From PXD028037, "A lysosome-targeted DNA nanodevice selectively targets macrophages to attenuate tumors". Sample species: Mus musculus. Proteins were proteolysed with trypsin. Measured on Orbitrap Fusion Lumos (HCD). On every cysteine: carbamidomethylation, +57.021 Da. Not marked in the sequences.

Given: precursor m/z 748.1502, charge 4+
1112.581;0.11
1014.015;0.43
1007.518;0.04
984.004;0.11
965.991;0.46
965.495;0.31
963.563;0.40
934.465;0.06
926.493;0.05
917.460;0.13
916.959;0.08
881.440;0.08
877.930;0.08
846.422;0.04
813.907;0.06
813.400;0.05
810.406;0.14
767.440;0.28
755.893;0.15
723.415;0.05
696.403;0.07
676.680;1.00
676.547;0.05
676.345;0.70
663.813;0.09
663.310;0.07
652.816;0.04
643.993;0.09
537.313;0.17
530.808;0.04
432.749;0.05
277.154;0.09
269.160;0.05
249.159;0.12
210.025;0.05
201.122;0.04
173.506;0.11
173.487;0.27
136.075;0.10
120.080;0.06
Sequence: KPAAGLSAAPVPPAAAPLLDFSSDSVPPAPR, carrying a sodium ion in place of a proton (+21.982 Da) at an undetermined site (40%)
Peaks accounted for: 120.080 F immonium | 269.160 y5++ | 432.749 b10++ | 530.808 b12++ | 537.313 y5+ | 696.403 b8+ | 723.415 y7+ | 767.440 b9+ | 810.406 y15++ | 881.440 y17++ | 916.959 y18++ | 917.460 y18++ isotope | 963.563 b11+ | 965.495 y19++ | 965.991 y19++ isotope | 1014.015 y20++